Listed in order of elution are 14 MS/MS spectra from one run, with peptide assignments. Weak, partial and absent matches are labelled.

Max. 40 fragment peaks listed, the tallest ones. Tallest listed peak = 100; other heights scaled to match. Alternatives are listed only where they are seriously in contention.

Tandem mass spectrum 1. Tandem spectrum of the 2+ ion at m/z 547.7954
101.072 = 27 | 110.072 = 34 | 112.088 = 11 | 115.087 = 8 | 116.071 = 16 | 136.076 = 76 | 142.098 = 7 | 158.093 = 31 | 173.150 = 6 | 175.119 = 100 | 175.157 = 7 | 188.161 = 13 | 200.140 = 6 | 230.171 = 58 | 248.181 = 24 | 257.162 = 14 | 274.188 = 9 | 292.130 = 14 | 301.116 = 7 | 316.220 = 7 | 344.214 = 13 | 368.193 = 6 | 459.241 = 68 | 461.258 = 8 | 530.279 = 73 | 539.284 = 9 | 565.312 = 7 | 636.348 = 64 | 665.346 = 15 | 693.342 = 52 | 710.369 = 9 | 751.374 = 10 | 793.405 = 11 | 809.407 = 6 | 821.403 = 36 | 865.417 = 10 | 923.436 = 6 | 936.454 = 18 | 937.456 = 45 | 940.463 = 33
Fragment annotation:
175.119 y1 +R
274.188 y2 +V
565.312 y4 +YQ
636.348 y5 +A
751.374 y6 +D
344.214 b1 +(+229.16)-N
459.241 b2 +D
530.279 b3 +A
693.342 b4 +Y
821.403 b5 +Q
158.093 y1-17
257.162 y2-17
316.220 a1
665.346 a4
793.405 a5
539.284 precursor-17^2
292.130 int(YQ)
101.072 imm(Q)
112.088 imm(R-17)
136.076 imm(Y)
230.171 cleaved tag
Proposed peptide: (+229.16)-NDAYQVR
Posterior probability: 99%
Not ruled out: none close
Modified residues: a TMT 6/10/11-plex tag on the N-terminus | Calculated monoisotopic mass: 1093.5719 Da | Backbone bonds with an ion: 6 of 6 | Precursor neutral mass: 1093.576 Da

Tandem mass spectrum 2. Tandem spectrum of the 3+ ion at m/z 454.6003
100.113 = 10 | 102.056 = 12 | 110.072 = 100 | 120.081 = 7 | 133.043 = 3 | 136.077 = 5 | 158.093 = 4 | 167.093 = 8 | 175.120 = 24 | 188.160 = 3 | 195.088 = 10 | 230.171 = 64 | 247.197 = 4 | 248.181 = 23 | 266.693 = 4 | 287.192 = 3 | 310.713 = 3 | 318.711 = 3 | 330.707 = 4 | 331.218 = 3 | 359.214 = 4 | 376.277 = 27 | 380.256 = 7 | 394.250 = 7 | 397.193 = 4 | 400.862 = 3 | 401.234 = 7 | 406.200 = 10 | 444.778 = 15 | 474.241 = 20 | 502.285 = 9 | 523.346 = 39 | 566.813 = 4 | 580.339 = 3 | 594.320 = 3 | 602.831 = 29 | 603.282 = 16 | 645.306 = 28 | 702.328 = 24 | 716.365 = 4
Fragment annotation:
175.120 y1 +R
266.693 y2^2 +K(+229.16)
380.256 y4^2 +IN
444.778 y5^2 +E
359.214 b1 +(+229.16)-E
474.241 b2 +D
603.282 b3 +E
716.365 b4 +I
158.093 y1-17
331.218 a1
102.056 imm(E)
230.171 cleaved tag
Proposed peptide: (+229.16)-EDEINK(+229.16)R
Posterior probability: 99%
Not ruled out: none close
Modified residues: a TMT 6/10/11-plex tag on the N-terminus and a TMT 6/10/11-plex tag on K6 | Calculated monoisotopic mass: 1360.7716 Da | Backbone bonds with an ion: 6 of 6 | Precursor neutral mass: 1360.779 Da

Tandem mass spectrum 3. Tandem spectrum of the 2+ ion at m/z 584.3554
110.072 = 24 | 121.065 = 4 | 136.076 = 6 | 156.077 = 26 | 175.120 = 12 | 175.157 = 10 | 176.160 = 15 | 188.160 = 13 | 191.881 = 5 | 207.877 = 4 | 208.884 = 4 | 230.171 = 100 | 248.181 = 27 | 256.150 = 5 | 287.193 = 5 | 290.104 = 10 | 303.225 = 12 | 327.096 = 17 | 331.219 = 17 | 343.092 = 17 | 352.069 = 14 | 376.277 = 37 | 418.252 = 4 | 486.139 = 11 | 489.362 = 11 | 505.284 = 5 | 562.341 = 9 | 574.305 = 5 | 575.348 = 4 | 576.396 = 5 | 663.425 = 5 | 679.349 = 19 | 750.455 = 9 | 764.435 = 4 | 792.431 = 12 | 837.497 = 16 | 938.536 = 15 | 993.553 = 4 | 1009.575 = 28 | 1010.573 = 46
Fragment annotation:
376.277 y1 +K(+229.16)
489.362 y2 +I
576.396 y3 +S
663.425 y4 +S
750.455 y5 +S
837.497 y6 +S
331.219 b1 +(+229.16)-T
418.252 b2 +S
505.284 b3 +S
679.349 b5 +SS
792.431 b6 +I
574.305 b4-18
303.225 a1
764.435 a6
575.348 precursor-18^2
230.171 cleaved tag
Proposed peptide: (+229.16)-TSSSSIK(+229.16)
Posterior probability: 99%
Not ruled out: none close
Modified residues: a TMT 6/10/11-plex tag on the N-terminus and a TMT 6/10/11-plex tag on K7 | Calculated monoisotopic mass: 1166.6912 Da | Backbone bonds with an ion: 6 of 6 | Precursor neutral mass: 1166.696 Da

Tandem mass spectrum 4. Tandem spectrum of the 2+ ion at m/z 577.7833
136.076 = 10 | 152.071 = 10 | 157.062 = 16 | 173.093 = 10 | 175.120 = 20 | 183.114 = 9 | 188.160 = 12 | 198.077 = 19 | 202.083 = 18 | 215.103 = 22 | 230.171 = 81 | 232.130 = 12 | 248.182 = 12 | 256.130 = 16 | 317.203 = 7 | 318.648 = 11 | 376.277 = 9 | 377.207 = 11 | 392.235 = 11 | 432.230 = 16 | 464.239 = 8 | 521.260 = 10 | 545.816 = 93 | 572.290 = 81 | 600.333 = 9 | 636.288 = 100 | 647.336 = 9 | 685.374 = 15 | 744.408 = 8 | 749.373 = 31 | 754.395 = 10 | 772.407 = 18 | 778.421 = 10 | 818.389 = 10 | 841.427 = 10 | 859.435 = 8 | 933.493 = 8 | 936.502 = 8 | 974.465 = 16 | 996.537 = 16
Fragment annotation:
232.130 y2 +NV
377.207 b1 +(+229.16)-M(+15.99)
464.239 b2 +S
521.260 b3 +G
636.288 b4 +D
749.373 b5 +L
215.103 y2-17
572.290 b4-64
685.374 b5-64
772.407 b6-64
818.389 b6-18
859.435 b7-64
230.171 cleaved tag
Proposed peptide: (+229.16)-M(+15.99)SGDLSSNV
Posterior probability: 99%
Not ruled out: none close
Modified residues: a TMT 6/10/11-plex tag on the N-terminus and oxidation on M1 | Calculated monoisotopic mass: 1153.5488 Da | Backbone bonds with an ion: 6 of 8 | Precursor neutral mass: 1153.552 Da

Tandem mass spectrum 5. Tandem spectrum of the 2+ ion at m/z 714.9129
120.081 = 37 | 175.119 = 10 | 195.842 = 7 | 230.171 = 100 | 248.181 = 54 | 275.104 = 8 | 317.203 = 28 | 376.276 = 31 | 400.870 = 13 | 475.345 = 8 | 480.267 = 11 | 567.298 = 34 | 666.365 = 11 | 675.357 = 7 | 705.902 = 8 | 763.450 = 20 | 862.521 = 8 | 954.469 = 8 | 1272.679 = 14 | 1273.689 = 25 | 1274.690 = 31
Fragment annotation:
376.276 y1 +K(+229.16)
475.345 y2 +V
763.450 y5 +SNS
862.521 y6 +V
317.203 b1 +(+229.16)-S
480.267 b2 +Y
567.298 b3 +S
666.365 b4 +V
954.469 b7 +SNS
705.902 precursor-18^2
230.171 cleaved tag
Proposed peptide: (+229.16)-SYSVSNSVK(+229.16)
Posterior probability: 99%
Not ruled out: none close
Modified residues: a TMT 6/10/11-plex tag on the N-terminus and a TMT 6/10/11-plex tag on K9 | Calculated monoisotopic mass: 1427.8026 Da | Backbone bonds with an ion: 6 of 8 | Precursor neutral mass: 1427.811 Da

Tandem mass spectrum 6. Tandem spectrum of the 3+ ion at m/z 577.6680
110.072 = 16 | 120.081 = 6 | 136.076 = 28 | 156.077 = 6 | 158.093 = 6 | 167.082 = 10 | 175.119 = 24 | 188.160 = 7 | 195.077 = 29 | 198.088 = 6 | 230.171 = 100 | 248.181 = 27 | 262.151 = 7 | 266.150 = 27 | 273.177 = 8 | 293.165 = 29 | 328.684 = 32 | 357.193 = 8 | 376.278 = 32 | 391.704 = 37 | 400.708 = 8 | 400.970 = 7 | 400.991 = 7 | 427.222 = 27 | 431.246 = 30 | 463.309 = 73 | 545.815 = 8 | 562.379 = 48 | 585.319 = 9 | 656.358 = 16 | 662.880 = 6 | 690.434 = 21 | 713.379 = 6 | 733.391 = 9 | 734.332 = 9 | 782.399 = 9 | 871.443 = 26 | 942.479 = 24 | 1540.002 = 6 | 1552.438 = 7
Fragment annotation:
376.278 y1 +K(+229.16)
463.309 y2 +S
562.379 y3 +V
690.434 y4 +Q
431.246 b2 +(+229.16)-SN
585.319 b4 +PG
656.358 b5 +A
713.379 b6 +G
871.443 b8 +SA
942.479 b9 +A
273.177 y3-17^2
782.399 b7-18
230.171 cleaved tag
Proposed peptide: (+229.16)-SNPGAGSAAVQVSK(+229.16)
Posterior probability: 99%
Not ruled out: none close
Modified residues: a TMT 6/10/11-plex tag on the N-terminus and a TMT 6/10/11-plex tag on K14 | Calculated monoisotopic mass: 1729.9728 Da | Backbone bonds with an ion: 10 of 13 | Precursor neutral mass: 1729.982 Da

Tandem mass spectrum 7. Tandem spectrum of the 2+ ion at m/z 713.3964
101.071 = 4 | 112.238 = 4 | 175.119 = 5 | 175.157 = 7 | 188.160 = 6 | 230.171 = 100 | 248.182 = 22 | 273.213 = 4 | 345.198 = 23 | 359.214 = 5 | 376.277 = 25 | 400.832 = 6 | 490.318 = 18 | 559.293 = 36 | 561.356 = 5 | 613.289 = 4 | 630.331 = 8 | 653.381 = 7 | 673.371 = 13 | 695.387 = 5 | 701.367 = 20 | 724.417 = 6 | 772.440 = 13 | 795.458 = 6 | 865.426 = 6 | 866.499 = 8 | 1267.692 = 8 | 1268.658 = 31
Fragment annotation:
376.277 y1 +K(+229.16)
490.318 y2 +N
561.356 y3 +A
724.417 y4 +Y
795.458 y5 +A
866.499 y6 +A
345.198 b1 +(+229.16)-D
559.293 b3 +VD
630.331 b4 +A
701.367 b5 +A
673.371 a5
230.171 cleaved tag
Proposed peptide: (+229.16)-DVDAAYANK(+229.16) via the M+1 peak
Posterior probability: 99%
Not ruled out: none close
Modified residues: a TMT 6/10/11-plex tag on the N-terminus and a TMT 6/10/11-plex tag on K9 | Calculated monoisotopic mass: 1423.7713 Da | Backbone bonds with an ion: 7 of 8 | Precursor neutral mass: 1424.778 Da (M+1 peak)

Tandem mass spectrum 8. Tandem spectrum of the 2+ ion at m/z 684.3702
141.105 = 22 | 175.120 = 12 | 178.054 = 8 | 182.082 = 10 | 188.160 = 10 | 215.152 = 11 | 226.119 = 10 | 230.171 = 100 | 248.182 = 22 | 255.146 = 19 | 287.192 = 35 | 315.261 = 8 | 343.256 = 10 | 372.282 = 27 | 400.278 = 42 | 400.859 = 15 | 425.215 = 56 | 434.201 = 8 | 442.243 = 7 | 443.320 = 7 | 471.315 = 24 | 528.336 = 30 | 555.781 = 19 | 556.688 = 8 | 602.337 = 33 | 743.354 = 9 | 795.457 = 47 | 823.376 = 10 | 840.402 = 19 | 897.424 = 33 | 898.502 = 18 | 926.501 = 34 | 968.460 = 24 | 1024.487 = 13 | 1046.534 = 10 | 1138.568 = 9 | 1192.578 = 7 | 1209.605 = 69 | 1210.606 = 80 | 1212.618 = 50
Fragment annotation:
175.120 y1 +R
442.243 y4 +P(+15.99)GP
743.354 y7 +P(+15.99)GM
840.402 y8 +P
897.424 y9 +G
968.460 y10 +A
287.192 b1 +(+229.16)-G
400.278 b2 +L
471.315 b3 +A
528.336 b4 +G
795.457 b7 +PP(+15.99)G
926.501 b8 +M
255.146 y2-17
425.215 y4-17
823.376 y8-17
372.282 a2
443.320 a3
898.502 a8
226.119 int(AGP)
230.171 cleaved tag
Proposed peptide: (+229.16)-GLAGPP(+15.99)GMP(+15.99)GPR
Posterior probability: 70%
Not ruled out: none of these (30%)
Precursor neutral mass: 1366.726 Da

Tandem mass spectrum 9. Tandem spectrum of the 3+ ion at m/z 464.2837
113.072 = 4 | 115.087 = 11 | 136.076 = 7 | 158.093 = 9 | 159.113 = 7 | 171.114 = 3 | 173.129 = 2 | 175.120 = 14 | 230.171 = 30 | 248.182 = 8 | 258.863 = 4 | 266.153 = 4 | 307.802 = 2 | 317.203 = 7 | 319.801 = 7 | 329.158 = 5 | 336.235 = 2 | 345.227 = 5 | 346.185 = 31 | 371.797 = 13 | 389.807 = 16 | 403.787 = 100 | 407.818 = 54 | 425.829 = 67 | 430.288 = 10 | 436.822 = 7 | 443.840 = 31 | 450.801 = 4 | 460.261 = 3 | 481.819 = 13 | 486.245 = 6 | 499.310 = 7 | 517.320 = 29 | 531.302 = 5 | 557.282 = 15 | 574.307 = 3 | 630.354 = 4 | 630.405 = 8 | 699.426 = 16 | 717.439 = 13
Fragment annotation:
175.120 y1 +R
346.185 y4 +GGG
317.203 b1 +(+229.16)-S
430.288 b2 +I
517.320 b3 +S
630.405 b4 +I
717.439 b5 +S
158.093 y1-17
329.158 y4-17
499.310 b3-18
699.426 b5-18
230.171 cleaved tag
Proposed peptide: (+229.16)-SISISVARGGGR via the M+2 peak
Posterior probability: 99%
Not ruled out: none close
Modified residues: a TMT 6/10/11-plex tag on the N-terminus | Calculated monoisotopic mass: 1387.8099 Da | Backbone bonds with an ion: 7 of 11 | Precursor neutral mass: 1389.829 Da (M+2 peak)

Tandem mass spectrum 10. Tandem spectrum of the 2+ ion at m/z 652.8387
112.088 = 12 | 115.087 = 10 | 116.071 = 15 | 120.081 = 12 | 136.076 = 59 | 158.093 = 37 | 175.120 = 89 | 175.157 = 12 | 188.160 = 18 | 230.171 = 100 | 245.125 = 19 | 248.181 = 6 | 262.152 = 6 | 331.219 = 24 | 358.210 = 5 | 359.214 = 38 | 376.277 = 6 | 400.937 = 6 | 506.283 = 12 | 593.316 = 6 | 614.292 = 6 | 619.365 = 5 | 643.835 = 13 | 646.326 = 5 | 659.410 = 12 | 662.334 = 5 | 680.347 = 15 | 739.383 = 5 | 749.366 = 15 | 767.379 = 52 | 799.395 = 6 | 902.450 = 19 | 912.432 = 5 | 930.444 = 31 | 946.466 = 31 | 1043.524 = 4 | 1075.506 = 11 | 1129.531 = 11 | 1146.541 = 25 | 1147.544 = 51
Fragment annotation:
175.120 y1 +R
262.152 y2 +S
799.395 y7
946.466 y8 +F
359.214 b1 +(+229.16)-Q(+0.98)
506.283 b2 +F
593.316 b3 +S
680.347 b4 +S
767.379 b5 +S
930.444 b6 +Y
1043.524 b7 +L
158.093 y1-17
245.125 y2-17
358.210 y3-17
662.334 b4-18
749.366 b5-18
912.432 b6-18
331.219 a1
739.383 a5
902.450 a6
643.835 precursor-18^2
112.088 imm(R-17)
120.081 imm(F)
136.076 imm(Y)
230.171 cleaved tag
Proposed peptide: (+229.16)-Q(+0.98)FSSSYLSR
Posterior probability: 99%
Not ruled out: none close
Modified residues: a TMT 6/10/11-plex tag on the N-terminus and deamidation on Q1 | Calculated monoisotopic mass: 1303.6611 Da | Backbone bonds with an ion: 8 of 8 | Precursor neutral mass: 1303.663 Da

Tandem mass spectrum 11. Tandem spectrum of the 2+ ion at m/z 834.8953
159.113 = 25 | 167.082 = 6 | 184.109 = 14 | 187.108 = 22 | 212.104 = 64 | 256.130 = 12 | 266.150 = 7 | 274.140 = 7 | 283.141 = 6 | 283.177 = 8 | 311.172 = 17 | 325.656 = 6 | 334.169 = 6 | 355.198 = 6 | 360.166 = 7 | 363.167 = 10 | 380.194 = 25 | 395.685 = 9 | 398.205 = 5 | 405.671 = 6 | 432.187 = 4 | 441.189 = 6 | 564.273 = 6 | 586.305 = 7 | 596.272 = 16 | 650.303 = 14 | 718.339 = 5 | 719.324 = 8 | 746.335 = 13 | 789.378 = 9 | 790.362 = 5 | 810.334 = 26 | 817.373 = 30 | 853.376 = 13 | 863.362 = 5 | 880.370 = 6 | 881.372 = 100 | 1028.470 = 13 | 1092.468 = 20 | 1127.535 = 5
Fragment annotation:
650.303 b4
810.334 b5 +C(+57.02)
881.372 b6 +A
1092.468 b8 +PN
187.108 y2-18
274.140 y3-18
586.305 b4-64
746.335 b5-64
817.373 b6-64
863.362 b6-18
1028.470 b8-64
1127.535 b9-64
853.376 a6
283.141 int(APN)
311.172 int(PNV)
398.205 int(PNVS)
Proposed peptide: (+229.16)-M(+15.99)SGEC(+57.02)APNVSVSVS
Posterior probability: 90%
Not ruled out: none close
Modified residues: a TMT 6/10/11-plex tag on the N-terminus, oxidation on M1 and carbamidomethylation on C5 | Calculated monoisotopic mass: 1667.7698 Da | Backbone bonds with an ion: 4 of 13 | Precursor neutral mass: 1667.776 Da

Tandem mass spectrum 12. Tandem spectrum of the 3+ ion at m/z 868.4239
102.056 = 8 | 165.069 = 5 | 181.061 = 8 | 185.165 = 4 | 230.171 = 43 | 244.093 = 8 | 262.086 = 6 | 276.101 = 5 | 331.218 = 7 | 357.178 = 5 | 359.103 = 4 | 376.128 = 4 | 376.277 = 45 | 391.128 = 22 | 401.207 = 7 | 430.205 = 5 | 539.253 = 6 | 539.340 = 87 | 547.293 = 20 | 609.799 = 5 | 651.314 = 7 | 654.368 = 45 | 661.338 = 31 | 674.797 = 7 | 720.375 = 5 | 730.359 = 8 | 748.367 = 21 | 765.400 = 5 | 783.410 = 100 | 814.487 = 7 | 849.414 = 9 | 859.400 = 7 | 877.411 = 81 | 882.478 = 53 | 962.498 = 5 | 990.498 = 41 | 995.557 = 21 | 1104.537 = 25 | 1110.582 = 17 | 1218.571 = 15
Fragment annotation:
376.277 y1 +K(+229.16)
539.340 y2 +Y
654.368 y3 +D
783.410 y4 +E
882.478 y5 +V
995.557 y6 +L
1110.582 y7 +D
331.218 b1 +(+229.16)-T
547.293 b3 +SQ(+0.98)
661.338 b4 +N
748.367 b5 +S
877.411 b6 +E
990.498 b7 +L
1104.537 b8 +N
1218.571 b9 +N
765.400 y4-18
730.359 b5-18
859.400 b6-18
720.375 a5
849.414 a6
962.498 a7
244.093 int(Q(+0.98)N)
262.086 int(NM(+15.99))
276.101 int(M(+15.99)Q)
357.178 int(ELN)
376.128 int(NNM(+15.99))
391.128 int(M(+15.99)QD)
102.056 imm(E)
230.171 cleaved tag
Proposed peptide: (+229.16)-TSQ(+0.98)NSELNNM(+15.99)QDLVEDYK(+229.16)
Posterior probability: 95%
Not ruled out: none close
Modified residues: a TMT 6/10/11-plex tag on the N-terminus, deamidation on Q3, oxidation on M10 and a TMT 6/10/11-plex tag on K18 | Calculated monoisotopic mass: 2602.2474 Da | Backbone bonds with an ion: 15 of 17 | Precursor neutral mass: 2602.250 Da

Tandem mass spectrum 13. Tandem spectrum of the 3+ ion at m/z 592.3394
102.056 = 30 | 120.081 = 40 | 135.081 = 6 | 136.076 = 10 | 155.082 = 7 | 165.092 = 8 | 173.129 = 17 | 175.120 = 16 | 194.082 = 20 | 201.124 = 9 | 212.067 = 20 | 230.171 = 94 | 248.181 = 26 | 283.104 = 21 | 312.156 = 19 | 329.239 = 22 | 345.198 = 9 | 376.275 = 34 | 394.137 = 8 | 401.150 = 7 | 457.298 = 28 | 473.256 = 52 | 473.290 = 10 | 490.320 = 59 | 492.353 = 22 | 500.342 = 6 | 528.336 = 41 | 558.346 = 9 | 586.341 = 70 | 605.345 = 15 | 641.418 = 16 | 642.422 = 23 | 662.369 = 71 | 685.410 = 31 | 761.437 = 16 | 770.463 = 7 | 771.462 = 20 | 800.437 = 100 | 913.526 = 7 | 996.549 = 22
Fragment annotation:
376.275 y1 +K(+229.16)
490.320 y2 +N
605.345 y3 +N(+0.98)
662.369 y4 +G
761.437 y5 +V
345.198 b1 +(+229.16)-D
473.256 b2 +Q
586.341 b3 +I
685.410 b4 +V
800.437 b5 +D
913.526 b6 +L
473.290 y2-17
996.549 b7-18
558.346 a3
173.129 int(TV-28)
201.124 int(TV)
230.171 cleaved tag
Proposed peptide: (+229.16)-DQIVDLTVGN(+0.98)NK(+229.16)
Posterior probability: 99%
Not ruled out: none close
Modified residues: a TMT 6/10/11-plex tag on the N-terminus, deamidation on N10 and a TMT 6/10/11-plex tag on K12 | Calculated monoisotopic mass: 1773.9878 Da | Backbone bonds with an ion: 11 of 11 | Precursor neutral mass: 1773.996 Da

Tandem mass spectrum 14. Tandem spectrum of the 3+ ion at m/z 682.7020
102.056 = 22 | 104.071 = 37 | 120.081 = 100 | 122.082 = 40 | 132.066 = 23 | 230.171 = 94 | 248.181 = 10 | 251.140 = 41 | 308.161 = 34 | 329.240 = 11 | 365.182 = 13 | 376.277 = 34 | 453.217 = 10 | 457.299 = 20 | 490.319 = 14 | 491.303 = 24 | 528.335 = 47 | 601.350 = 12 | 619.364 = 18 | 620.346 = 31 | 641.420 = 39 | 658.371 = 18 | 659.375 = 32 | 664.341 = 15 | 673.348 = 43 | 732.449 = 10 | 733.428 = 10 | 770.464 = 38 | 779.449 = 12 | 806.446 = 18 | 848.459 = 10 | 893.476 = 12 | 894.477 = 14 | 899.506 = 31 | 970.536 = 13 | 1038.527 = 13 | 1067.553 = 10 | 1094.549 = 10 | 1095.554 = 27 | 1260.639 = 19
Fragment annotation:
376.277 y1 +K(+229.16)
490.319 y2 +N
619.364 y3 +E
732.449 y4 +L
329.240 b1 +(+229.16)-V
457.299 b2 +Q
528.335 b3 +A
641.420 b4 +L
770.464 b5 +E
899.506 b6 +E
970.536 b7 +A
601.350 y3-18
1067.553 b8-17
102.056 imm(E)
230.171 cleaved tag
Proposed peptide: (+229.16)-VQALEEANNDLENK(+229.16) via the M+1 peak
Posterior probability: 30%
Not ruled out: (+229.16)-VQALEEAN(+0.98)NDLENK(+229.16) (20%); (+229.16)-VQALEEANN(+0.98)DLENK(+229.16) (15%); (+229.16)-VQALEEANNDLEN(+0.98)K(+229.16) (10%); none of these (25%)
Precursor neutral mass: 2045.084 Da (M+1 peak)

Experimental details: The analysed material came from Mus musculus. Islet lysates blocked with MMTS, palmitoylated proteins captured on thiopropyl-sepharose with hydroxylamine cleavage (acyl-RAC), trypsin digested, TMT10plex labelled, nano-LC-MS/MS on Q Exactive HF. Sample details: material: pancreatic islets; extract: acyl-RAC palmitoylated protein enrichment. Digest: trypsin. Tandem mass spectra were obtained on Q Exactive HF.